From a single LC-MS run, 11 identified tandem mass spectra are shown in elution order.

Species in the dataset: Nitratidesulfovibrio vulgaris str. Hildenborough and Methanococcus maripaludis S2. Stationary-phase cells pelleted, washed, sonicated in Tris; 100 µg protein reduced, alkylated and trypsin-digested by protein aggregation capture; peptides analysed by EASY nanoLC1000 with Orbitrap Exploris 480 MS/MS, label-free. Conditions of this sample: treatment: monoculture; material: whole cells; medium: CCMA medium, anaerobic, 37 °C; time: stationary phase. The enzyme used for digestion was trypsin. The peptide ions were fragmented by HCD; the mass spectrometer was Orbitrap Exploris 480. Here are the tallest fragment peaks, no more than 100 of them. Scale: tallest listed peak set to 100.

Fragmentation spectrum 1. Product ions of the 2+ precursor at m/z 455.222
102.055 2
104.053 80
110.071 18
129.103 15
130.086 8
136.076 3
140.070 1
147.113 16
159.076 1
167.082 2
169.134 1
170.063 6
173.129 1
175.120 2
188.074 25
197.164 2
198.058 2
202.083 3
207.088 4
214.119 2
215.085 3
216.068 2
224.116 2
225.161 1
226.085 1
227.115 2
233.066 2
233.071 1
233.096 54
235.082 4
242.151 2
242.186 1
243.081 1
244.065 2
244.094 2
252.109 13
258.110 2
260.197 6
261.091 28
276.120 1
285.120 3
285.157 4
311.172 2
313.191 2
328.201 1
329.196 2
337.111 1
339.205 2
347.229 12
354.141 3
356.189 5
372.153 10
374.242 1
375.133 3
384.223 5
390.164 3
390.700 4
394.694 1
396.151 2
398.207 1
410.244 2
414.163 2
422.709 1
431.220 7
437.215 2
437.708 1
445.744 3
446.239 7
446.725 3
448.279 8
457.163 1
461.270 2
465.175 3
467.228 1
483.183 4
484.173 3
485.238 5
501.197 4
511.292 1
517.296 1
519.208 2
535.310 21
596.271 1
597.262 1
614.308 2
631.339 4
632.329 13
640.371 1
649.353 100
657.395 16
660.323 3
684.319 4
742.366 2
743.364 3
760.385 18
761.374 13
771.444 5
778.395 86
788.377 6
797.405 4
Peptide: MENSTSIK
Match confidence: secure
Close rivals: none
Molecular formula: C36H64N10O15S; Intensity explained: 66%; Backbone bonds with an ion: 7 of 7; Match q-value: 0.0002; Measured neutral mass: 908.429 Da
Peak annotations: 147.11 is y1, 260.20 is y2, 347.23 is y3, 448.28 is y4, 535.31 is y5, 649.35 is y6, 778.40 is y7, 261.09 is b2, 375.13 is b3, 129.10 is y1-H2O, 130.09 is y1-NH3, 242.19 is y2-H2O, 517.30 is y5-H2O, 631.34 is y6-H2O, 632.33 is y6-NH3, 760.39 is y7-H2O, 761.37 is y7-NH3, 243.08 is b2-H2O, 233.10 is a2, 202.08 is int(NS), 226.09 is int(EN-H2O), 244.09 is int(EN), 258.11 is int(STS-H2O), 276.12 is int(STS), 390.16 is int(NSTS), 102.06 is imm(E), 104.05 is imm(M)

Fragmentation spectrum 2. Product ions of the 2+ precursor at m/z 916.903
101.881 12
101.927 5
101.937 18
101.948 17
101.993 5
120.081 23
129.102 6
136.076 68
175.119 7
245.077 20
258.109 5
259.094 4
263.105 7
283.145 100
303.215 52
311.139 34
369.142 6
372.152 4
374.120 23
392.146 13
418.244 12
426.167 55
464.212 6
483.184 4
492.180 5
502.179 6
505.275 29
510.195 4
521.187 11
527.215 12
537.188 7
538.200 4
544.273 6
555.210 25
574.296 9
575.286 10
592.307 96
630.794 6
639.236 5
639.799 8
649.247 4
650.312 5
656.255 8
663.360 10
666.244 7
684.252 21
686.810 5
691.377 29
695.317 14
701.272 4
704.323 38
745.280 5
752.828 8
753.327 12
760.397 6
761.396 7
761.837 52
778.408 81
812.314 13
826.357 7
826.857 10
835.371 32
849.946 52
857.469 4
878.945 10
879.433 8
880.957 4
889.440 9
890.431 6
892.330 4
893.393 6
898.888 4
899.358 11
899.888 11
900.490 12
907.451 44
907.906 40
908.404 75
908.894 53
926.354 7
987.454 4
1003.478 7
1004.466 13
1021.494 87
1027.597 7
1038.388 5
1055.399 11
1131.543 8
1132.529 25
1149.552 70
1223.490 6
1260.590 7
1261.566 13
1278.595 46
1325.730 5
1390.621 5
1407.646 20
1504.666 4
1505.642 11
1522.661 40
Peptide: YFDEEQNESVSSDRK
Match confidence: secure
Close rivals: none
Molecular formula: C76H113N21O32; Intensity explained: 80%; Backbone bonds with an ion: 13 of 14; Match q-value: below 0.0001; Measured neutral mass: 1831.791 Da
Peak annotations: 303.22 is y2, 418.24 is y3, 505.28 is y4, 592.31 is y5, 691.38 is y6, 778.41 is y7, 907.45 is y8, 1021.49 is y9, 1149.55 is y10, 1278.60 is y11, 639.80 is y11++, 1407.65 is y12, 704.32 is y12++, 1522.66 is y13, 761.84 is y13++, 835.37 is y14++, 311.14 is b2, 426.17 is b3, 555.21 is b4, 684.25 is b5, 812.31 is b6, 926.35 is b7, 1055.40 is b8, 129.10 is y1-H2O, 574.30 is y5-H2O, 760.40 is y7-H2O, 889.44 is y8-H2O, 890.43 is y8-NH3, 1003.48 is y9-H2O, 1004.47 is y9-NH3, 1131.54 is y10-H2O, 1132.53 is y10-NH3, 1260.59 is y11-H2O, 1261.57 is y11-NH3, 630.79 is y11-H2O++, 1390.62 is y12-NH3, 695.32 is y12-H2O++, 1504.67 is y13-H2O, 1505.64 is y13-NH3, 752.83 is y13-H2O++, 753.33 is y13-NH3++, 826.86 is y14-NH3++, 666.24 is b5-H2O, 1223.49 is b10-H2O, 283.15 is a2, 527.22 is a4, 656.26 is a5, 907.91 is parent-H2O++, 245.08 is int(DE), 258.11 is int(EQ), 259.09 is int(EE), 263.11 is int(FD), 372.15 is int(EQN), 374.12 is int(DEE), 392.15 is int(FDE), 502.18 is int(DEEQ), 521.19 is int(FDEE), 120.08 is imm(F), 136.08 is imm(Y), 908.40 is parent-H2O++ iso1

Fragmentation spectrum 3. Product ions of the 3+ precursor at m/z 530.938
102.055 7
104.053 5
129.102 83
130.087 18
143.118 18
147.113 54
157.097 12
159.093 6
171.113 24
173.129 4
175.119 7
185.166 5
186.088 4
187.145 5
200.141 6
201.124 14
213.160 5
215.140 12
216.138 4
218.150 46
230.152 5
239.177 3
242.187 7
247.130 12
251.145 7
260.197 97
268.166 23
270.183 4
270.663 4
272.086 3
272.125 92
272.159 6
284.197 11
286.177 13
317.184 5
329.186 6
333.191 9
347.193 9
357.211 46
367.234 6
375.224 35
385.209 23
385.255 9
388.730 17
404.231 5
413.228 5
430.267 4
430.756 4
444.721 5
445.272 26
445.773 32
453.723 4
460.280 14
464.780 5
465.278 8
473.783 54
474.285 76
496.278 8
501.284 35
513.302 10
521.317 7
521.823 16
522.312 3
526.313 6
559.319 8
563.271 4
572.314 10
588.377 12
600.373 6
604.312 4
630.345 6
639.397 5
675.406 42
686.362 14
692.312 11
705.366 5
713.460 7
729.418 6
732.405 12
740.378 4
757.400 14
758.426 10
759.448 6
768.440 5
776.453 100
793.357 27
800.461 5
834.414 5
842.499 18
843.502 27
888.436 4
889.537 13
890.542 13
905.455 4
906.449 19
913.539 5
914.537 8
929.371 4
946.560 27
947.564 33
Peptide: TKINM(+15.99)TEANAPAWK
Match confidence: probable
Close rivals: none
Molecular formula: C69H111N19O22S; Intensity explained: 18%; Backbone bonds with an ion: 10 of 13; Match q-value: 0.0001; Measured neutral mass: 1589.792 Da
Peak annotations: 147.11 is y1, 333.19 is y2, 404.23 is y3, 501.28 is y4, 251.15 is y4++, 572.31 is y5, 686.36 is y6, 757.40 is y7, 230.15 is b2, 604.31 is b5, 705.37 is b6, 834.41 is b7, 905.46 is b8, 129.10 is y1-H2O, 130.09 is y1-NH3, 740.38 is y7-NH3, 102.06 is imm(E), 104.05 is imm(M), 159.09 is imm(W)
Likely interfering peptide: LGITSKIEAK (2+), giving 171.11 is b2, 218.15 is y2, 284.20 is b3, 347.19 is y3, 460.28 is y4, 588.38 is y5, 600.37 is b6, 675.41 is y6, 713.46 is b7, 776.45 is y7, 842.50 is b8, 889.54 is y8, 913.54 is b9, 946.56 is y9

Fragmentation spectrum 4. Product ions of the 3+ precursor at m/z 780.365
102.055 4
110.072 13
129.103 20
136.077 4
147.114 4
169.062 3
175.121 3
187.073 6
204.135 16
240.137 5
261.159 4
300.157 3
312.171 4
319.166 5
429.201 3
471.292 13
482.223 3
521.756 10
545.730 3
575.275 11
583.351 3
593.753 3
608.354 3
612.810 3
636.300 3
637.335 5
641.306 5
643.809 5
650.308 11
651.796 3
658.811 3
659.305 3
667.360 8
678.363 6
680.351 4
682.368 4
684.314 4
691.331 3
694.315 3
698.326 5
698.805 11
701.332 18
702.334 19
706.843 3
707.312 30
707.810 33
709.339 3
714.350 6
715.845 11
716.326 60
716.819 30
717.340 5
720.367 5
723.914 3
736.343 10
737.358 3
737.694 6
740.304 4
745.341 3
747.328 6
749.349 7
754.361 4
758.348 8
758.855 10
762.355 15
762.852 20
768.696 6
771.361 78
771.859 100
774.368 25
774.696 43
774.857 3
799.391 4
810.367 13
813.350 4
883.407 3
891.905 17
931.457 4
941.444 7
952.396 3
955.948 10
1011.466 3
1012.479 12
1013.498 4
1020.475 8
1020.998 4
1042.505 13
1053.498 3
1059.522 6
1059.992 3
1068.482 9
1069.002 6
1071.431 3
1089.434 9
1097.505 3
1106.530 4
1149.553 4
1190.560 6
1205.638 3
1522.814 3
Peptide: EGLEKYGFEHHAKEAMYDGK
Match confidence: secure
Close rivals: none
Molecular formula: C104H151N27O33S; Intensity explained: 29%; Backbone bonds with an ion: 16 of 19; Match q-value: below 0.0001; Measured neutral mass: 2338.073 Da
Peak annotations: 147.11 is y1, 204.14 is y2, 319.17 is y3, 482.22 is y4, 684.31 is y6, 813.35 is y7, 941.44 is y8, 1012.48 is y9, 1149.55 is y10, 575.28 is y10++, 643.81 is y11++, 810.37 is y14++, 891.91 is y15++, 955.95 is y16++, 1020.48 is y17++, 737.36 is y19+++, 187.07 is b2, 300.16 is b3, 429.20 is b4, 720.37 is b6, 1053.50 is b9, 1190.56 is b10, 1068.48 is b18++, 129.10 is y1-H2O, 883.41 is y15-NH3++, 1011.47 is y17-H2O++, 169.06 is b2-H2O, 1059.99 is b18-NH3++, 102.06 is a1, 774.37 is parent-H2O+++, 774.70 is parent-NH3+++, 110.07 is imm(H), 136.08 is imm(Y), 737.69 is y19+++ iso1

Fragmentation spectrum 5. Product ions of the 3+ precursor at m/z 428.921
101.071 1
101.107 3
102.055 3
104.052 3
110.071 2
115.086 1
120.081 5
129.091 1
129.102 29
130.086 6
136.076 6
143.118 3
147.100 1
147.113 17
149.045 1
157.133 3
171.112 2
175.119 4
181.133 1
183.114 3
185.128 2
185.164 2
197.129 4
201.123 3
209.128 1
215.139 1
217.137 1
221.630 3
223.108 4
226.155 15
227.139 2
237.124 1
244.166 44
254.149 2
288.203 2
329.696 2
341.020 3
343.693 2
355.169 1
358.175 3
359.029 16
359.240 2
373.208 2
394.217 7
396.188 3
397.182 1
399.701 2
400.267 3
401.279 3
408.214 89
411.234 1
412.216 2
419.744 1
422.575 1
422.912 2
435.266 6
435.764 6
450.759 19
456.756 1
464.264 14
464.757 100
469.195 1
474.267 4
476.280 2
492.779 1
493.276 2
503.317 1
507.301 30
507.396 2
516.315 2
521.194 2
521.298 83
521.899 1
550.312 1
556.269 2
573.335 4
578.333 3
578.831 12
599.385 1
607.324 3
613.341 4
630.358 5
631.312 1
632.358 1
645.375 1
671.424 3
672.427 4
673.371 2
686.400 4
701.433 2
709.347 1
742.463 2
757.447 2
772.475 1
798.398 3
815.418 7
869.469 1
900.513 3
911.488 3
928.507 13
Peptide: RREMIEIIPK
Match confidence: secure
Close rivals: none
Molecular formula: C56H101N17O15S; Intensity explained: 61%; Backbone bonds with an ion: 6 of 9; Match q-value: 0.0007; Measured neutral mass: 1283.741 Da
Peak annotations: 147.11 is y1, 244.17 is y2, 221.63 is b3++, 343.69 is b5++, 815.42 is b6, 408.21 is b6++, 928.51 is b7, 464.76 is b7++, 521.30 is b8++, 129.10 is y1-H2O, 130.09 is y1-NH3, 226.16 is y2-H2O, 227.14 is y2-NH3, 556.27 is b4-NH3, 798.40 is b6-NH3, 399.70 is b6-NH3++, 900.51 is a7, 101.11 is imm(K), 102.06 is imm(E), 104.05 is imm(M)

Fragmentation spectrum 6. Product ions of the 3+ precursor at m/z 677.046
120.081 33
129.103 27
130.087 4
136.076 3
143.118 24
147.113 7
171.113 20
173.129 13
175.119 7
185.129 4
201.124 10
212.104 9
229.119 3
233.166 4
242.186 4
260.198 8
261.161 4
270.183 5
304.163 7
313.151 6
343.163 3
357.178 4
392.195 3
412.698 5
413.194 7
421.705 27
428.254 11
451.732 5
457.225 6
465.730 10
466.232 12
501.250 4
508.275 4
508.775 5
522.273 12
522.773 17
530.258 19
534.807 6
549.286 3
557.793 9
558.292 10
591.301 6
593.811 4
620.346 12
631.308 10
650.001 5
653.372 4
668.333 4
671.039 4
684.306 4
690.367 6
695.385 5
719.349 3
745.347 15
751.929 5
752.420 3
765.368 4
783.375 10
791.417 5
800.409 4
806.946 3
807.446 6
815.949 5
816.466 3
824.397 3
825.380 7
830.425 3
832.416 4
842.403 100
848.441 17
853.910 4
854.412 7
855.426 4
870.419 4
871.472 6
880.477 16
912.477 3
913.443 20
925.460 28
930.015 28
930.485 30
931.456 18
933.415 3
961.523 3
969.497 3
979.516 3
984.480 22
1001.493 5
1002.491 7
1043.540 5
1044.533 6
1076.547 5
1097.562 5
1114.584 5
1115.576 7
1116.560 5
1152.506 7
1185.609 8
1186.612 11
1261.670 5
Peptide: AVVEQLKGKDIGTVSDEIK
Match confidence: secure
Close rivals: none
Molecular formula: C88H153N23O31; Intensity explained: 29%; Backbone bonds with an ion: 15 of 18; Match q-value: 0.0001; Measured neutral mass: 2028.116 Da
Peak annotations: 147.11 is y1, 260.20 is y2, 591.30 is y5, 690.37 is y6, 791.42 is y7, 848.44 is y8, 961.52 is y9, 1076.55 is y10, 1261.67 is y12, 695.39 is y13++, 751.93 is y14++, 815.95 is y15++, 880.48 is y16++, 930.02 is y17++, 620.35 is y17+++, 653.37 is y18+++, 171.11 is b2, 270.18 is b3, 534.81 is b10++, 129.10 is y1-H2O, 130.09 is y1-NH3, 830.43 is y8-H2O, 530.26 is y10-NH3++, 806.95 is y15-H2O++, 807.45 is y15-NH3++, 871.47 is y16-H2O++, 143.12 is a2, 242.19 is a3, 671.04 is parent-H2O+++, 357.18 is int(VEQ)
Likely interfering peptide: KHEMGTVFLAAPNTPEER (3+), giving 175.12 is y1, 304.16 is y2, 631.31 is y5, 745.35 is y6, 842.40 is y7, 913.44 is y8, 984.48 is y9, 1043.54 is b9, 1097.56 is y10, 1185.61 is b11

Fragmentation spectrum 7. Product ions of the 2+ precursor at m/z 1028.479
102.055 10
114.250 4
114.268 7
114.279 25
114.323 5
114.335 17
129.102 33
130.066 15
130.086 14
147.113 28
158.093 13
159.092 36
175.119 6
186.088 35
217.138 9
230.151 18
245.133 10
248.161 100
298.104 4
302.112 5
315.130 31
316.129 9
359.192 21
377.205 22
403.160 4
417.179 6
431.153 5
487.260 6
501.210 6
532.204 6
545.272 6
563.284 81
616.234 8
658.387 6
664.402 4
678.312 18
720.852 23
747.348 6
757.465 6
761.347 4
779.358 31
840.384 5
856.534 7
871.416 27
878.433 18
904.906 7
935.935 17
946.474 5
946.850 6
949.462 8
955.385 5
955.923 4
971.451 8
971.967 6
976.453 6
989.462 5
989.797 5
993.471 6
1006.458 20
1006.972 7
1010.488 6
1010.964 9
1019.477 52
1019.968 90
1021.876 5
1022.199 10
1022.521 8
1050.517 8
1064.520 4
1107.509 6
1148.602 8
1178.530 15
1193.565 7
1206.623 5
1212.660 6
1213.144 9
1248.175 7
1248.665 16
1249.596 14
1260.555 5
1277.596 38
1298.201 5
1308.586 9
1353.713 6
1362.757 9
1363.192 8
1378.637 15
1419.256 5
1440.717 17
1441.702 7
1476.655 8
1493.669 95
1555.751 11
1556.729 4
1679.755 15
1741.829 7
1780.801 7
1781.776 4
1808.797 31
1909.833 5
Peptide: NAEWDSFRTAVTDWETK
Match confidence: secure
Close rivals: none
Molecular formula: C91H130N24O31; Intensity explained: 75%; Backbone bonds with an ion: 15 of 16; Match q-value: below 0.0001; Measured neutral mass: 2054.943 Da
Peak annotations: 147.11 is y1, 248.16 is y2, 377.21 is y3, 563.28 is y4, 678.31 is y5, 779.36 is y6, 878.43 is y7, 949.46 is y8, 1050.52 is y9, 1206.62 is y10, 1440.72 is y12, 720.85 is y12++, 1555.75 is y13, 1741.83 is y14, 871.42 is y14++, 935.94 is y15++, 971.45 is y16++, 186.09 is b2, 315.13 is b3, 501.21 is b4, 616.23 is b5, 1178.53 is b10, 1277.60 is b11, 1378.64 is b12, 1493.67 is b13, 747.35 is b13++, 1679.76 is b14, 840.38 is b14++, 1808.80 is b15, 904.91 is b15++, 1909.83 is b16, 129.10 is y1-H2O, 130.09 is y1-NH3, 230.15 is y2-H2O, 359.19 is y3-H2O, 545.27 is y4-H2O, 761.35 is y6-H2O, 298.10 is b3-NH3, 1260.56 is b11-NH3, 1476.66 is b13-NH3, 158.09 is a2, 1249.60 is a11, 1780.80 is a15, 1019.48 is parent-H2O++, 1019.97 is parent-NH3++, 302.11 is int(WD), 316.13 is int(EW), 403.16 is int(TDW), 417.18 is int(WET), 532.20 is int(TDWE), 102.06 is imm(E), 159.09 is imm(W)

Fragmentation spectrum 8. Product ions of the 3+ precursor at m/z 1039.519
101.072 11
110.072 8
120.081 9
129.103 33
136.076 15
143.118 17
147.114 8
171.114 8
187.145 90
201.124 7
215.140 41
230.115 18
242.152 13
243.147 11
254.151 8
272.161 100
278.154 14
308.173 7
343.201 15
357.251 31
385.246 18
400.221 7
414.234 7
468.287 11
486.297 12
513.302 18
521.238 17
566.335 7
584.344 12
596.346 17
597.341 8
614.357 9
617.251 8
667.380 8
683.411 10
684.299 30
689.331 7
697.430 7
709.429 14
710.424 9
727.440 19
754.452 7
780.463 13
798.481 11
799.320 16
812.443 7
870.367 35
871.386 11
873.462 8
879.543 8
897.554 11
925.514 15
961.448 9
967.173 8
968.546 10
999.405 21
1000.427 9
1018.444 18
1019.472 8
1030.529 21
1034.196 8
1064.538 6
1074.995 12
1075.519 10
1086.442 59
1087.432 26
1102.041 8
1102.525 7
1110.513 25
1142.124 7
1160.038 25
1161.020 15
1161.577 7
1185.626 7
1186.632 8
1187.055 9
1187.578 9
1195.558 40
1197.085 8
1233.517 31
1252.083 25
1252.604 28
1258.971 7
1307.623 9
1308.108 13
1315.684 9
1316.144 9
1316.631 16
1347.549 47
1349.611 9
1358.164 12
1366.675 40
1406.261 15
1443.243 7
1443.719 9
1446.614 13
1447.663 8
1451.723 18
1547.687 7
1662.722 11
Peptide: TLGITQLAVAINKMDTVNFSEADYNEMK
Match confidence: secure
Close rivals: none
Molecular formula: C135H218N34O46S2; Intensity explained: 71%; Backbone bonds with an ion: 23 of 27; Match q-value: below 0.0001; Measured neutral mass: 3115.535 Da
Peak annotations: 147.11 is y1, 278.15 is y2, 521.24 is y4, 684.30 is y5, 799.32 is y6, 870.37 is y7, 999.41 is y8, 1086.44 is y9, 1233.52 is y10, 617.25 is y10++, 1347.55 is y11, 1446.61 is y12, 1547.69 is y13, 1662.72 is y14, 1018.44 is y17++, 1075.00 is y18++, 1110.51 is y19++, 1160.04 is y20++, 1195.56 is y21++, 1252.08 is y22++, 1316.14 is y23++, 1366.68 is y24++, 1451.72 is y26++, 215.14 is b2, 272.16 is b3, 385.25 is b4, 486.30 is b5, 614.36 is b6, 727.44 is b7, 798.48 is b8, 897.55 is b9, 129.10 is y1-H2O, 1187.06 is y21-NH3++, 1307.62 is y23-NH3++, 254.15 is b3-H2O, 468.29 is b5-H2O, 596.35 is b6-H2O, 709.43 is b7-H2O, 780.46 is b8-H2O, 879.54 is b9-H2O, 187.15 is a2, 357.25 is a4, 143.12 is int(LG-CO), 171.11 is int(LG), 201.12 is int(TV), 230.12 is int(TQ), 242.15 is int(QL), 243.15 is int(NK), 343.20 is int(ITQ), 400.22 is int(GITQ), 414.23 is int(TQLA), 101.07 is imm(Q), 120.08 is imm(F), 136.08 is imm(Y)

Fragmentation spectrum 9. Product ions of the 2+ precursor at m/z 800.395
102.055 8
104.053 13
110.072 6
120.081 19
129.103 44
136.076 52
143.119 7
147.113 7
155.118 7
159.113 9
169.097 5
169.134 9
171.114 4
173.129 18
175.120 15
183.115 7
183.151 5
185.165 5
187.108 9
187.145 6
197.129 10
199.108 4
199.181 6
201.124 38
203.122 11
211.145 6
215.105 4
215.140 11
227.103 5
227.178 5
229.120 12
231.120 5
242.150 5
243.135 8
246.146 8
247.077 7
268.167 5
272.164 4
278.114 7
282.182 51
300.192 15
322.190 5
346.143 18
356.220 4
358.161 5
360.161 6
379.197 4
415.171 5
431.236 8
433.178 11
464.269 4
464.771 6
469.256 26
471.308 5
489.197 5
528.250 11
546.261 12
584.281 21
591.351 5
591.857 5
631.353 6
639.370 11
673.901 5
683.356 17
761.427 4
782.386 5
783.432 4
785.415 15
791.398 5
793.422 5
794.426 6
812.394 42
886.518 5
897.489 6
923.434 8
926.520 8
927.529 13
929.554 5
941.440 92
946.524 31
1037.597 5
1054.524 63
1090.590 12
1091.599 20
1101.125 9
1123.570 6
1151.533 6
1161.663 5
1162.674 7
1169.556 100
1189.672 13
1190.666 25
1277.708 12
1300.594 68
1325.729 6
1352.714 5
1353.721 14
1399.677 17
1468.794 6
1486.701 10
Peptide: LSVMDIEEVDFFR
Match confidence: secure
Close rivals: none
Molecular formula: C72H110N16O23S; Intensity explained: 59%; Backbone bonds with an ion: 12 of 12; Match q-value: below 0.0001; Measured neutral mass: 1598.775 Da
Peak annotations: 175.12 is y1, 322.19 is y2, 469.26 is y3, 584.28 is y4, 683.36 is y5, 812.39 is y6, 941.44 is y7, 1054.52 is y8, 1169.56 is y9, 1300.59 is y10, 1399.68 is y11, 1486.70 is y12, 201.12 is b2, 300.19 is b3, 431.24 is b4, 546.26 is b5, 923.43 is y7-H2O, 1151.53 is y9-H2O, 183.12 is b2-H2O, 282.18 is b3-H2O, 528.25 is b5-H2O, 173.13 is a2, 791.40 is parent-H2O++, 159.11 is int(SV-CO), 169.10 is int(SV-H2O), 187.11 is int(SV), 215.11 is int(VD), 215.14 is int(IE-CO), 229.12 is int(DI), 243.14 is int(IE), 247.08 is int(MD), 346.14 is int(VMD), 358.16 is int(DIE), 360.16 is int(MDI), 433.18 is int(SVMD), 102.06 is imm(E), 104.05 is imm(M), 120.08 is imm(F)

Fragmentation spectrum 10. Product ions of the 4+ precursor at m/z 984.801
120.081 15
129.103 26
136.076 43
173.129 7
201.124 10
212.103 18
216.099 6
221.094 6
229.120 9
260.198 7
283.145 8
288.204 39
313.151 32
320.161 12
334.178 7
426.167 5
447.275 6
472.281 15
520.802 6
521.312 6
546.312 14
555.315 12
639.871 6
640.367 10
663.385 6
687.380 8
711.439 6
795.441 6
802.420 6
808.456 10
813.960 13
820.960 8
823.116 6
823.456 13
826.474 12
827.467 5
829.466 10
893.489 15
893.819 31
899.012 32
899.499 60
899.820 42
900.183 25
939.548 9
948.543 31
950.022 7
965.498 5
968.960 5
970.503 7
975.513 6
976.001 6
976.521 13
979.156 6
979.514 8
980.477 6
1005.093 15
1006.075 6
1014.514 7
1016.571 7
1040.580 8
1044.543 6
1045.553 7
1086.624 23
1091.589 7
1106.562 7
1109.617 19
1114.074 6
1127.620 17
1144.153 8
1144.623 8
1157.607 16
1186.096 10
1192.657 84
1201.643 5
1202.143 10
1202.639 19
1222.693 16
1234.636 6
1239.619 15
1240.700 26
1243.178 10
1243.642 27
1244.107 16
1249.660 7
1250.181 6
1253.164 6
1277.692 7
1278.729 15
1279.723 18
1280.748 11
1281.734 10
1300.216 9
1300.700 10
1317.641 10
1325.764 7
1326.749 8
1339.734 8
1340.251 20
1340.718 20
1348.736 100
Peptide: EVLKLQDITSIPNTPDYIVGVTNIRGEIMPIIDLR
Match confidence: probable
Close rivals: none
Molecular formula: C176H295N45O54S; Intensity explained: 48%; Backbone bonds with an ion: 16 of 34; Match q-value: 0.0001; Measured neutral mass: 3935.175 Da
Peak annotations: 288.20 is y2, 820.96 is y14++, 899.01 is y16++, 948.54 is y17++, 1005.09 is y18++, 1086.62 is y19++, 1192.66 is y21++, 795.44 is y21+++, 1243.18 is y22++, 1300.22 is y23++, 1348.74 is y24++, 899.50 is y24+++, 229.12 is b2, 711.44 is b6, 826.47 is b7, 939.55 is b8, 1040.58 is b9, 520.80 is b9++, 1127.62 is b10, 1240.70 is b11, 1339.73 is y24-H2O++, 808.46 is b7-H2O, 1109.62 is b10-H2O, 555.32 is b10-H2O++, 1222.69 is b11-H2O, 201.12 is a2, 212.10 is int(PN), 216.10 is int(NT), 313.15 is int(PNT), 136.08 is imm(Y)

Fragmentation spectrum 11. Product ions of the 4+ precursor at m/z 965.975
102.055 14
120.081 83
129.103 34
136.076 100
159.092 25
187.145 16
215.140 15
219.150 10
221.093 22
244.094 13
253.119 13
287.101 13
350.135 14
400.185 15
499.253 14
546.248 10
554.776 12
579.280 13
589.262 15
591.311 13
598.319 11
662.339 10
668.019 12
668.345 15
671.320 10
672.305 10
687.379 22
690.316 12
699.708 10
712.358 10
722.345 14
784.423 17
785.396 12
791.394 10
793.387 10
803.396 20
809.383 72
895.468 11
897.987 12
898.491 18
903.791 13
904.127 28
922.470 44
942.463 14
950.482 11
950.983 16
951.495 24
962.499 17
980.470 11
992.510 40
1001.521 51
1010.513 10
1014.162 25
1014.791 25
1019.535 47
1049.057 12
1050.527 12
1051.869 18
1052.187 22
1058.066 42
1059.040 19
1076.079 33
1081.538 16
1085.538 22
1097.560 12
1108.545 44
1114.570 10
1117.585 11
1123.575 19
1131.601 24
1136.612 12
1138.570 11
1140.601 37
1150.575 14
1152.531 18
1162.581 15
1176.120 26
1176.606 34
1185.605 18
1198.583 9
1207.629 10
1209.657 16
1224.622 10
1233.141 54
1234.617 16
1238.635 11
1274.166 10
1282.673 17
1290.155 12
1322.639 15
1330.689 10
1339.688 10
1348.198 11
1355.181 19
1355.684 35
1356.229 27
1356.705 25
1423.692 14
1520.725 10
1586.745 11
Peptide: YGEGSLTLTDDPEIAAKDADVLYTDVWISMSDKNK
Match confidence: secure
Close rivals: none
Molecular formula: C169H262N40O61S; Intensity explained: 40%; Backbone bonds with an ion: 18 of 34; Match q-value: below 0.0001; Measured neutral mass: 3859.871 Da
Peak annotations: 591.31 is y5, 722.35 is y6, 809.38 is y7, 1108.55 is y9, 554.78 is y9++, 1207.63 is y10, 1322.64 is y11, 1423.69 is y12, 712.36 is y12++, 1586.75 is y13, 662.34 is y17+++, 1114.57 is y19++, 1185.61 is y21++, 1355.18 is y24++, 903.79 is y24+++, 980.47 is y26+++, 1520.73 is y27++, 1014.16 is y27+++, 1051.87 is y28+++, 1085.54 is y29+++, 221.09 is b2, 350.14 is b3, 922.47 is b9, 129.10 is y1-H2O, 1233.14 is y22-H2O++, 589.26 is b6-H2O, 690.32 is b7-H2O, 803.40 is b8-H2O, 244.09 is int(GEG), 102.06 is imm(E), 136.08 is imm(Y), 159.09 is imm(W), 904.13 is y24+++ iso1, 1355.68 is y24++ iso1